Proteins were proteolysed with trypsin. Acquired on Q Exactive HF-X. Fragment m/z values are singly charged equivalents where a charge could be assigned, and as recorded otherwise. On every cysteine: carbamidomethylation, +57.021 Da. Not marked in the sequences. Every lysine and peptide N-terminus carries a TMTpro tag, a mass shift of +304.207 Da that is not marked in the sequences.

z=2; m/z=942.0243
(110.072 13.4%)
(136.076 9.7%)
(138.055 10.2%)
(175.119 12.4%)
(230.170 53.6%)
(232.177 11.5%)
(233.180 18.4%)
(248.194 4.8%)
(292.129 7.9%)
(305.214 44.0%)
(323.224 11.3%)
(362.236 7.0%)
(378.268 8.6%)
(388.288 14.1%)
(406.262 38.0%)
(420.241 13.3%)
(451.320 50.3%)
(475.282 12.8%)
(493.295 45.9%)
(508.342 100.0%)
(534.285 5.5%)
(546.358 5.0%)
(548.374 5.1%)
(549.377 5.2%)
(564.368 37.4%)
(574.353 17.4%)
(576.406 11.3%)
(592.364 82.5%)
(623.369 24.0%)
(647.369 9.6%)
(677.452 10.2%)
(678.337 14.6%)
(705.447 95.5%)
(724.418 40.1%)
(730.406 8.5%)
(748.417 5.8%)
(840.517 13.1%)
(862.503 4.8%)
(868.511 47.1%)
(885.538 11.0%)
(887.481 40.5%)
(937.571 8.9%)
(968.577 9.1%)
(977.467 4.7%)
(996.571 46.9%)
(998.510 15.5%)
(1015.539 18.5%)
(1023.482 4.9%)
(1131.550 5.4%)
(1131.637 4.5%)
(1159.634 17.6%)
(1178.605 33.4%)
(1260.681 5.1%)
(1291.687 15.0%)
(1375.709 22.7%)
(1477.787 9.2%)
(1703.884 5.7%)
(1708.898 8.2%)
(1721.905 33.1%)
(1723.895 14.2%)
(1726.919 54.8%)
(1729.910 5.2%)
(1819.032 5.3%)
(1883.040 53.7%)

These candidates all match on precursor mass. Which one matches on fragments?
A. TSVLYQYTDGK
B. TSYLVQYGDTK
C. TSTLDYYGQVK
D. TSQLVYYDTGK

Candidate A. Looking at matched b and y ions, we get 18 for A, 10 for B, 4 for C and 10 for D.

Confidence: very strong
Peaks accounted for:
451.320 y1 +K
508.342 y2 +G
623.369 y3 +D
724.418 y4 +T
887.481 y5 +Y
1015.539 y6 +Q
1178.605 y7 +Y
1291.687 y8 +L
1477.787 y10 +SV
406.262 b1 +T
493.295 b2 +S
592.364 b3 +V
705.447 b4 +L
868.511 b5 +Y
996.571 b6 +Q
1159.634 b7 +Y
1260.681 b8 +T
1375.709 b9 +D
998.510 y6-NH3
475.282 b2-H2O
574.353 b3-H2O
378.268 a1
564.368 a3
677.452 a4
840.517 a5
968.577 a6
1131.637 a7
1883.040 precursor
292.129 int. YQ
136.076 immonium Y
305.214 whole tag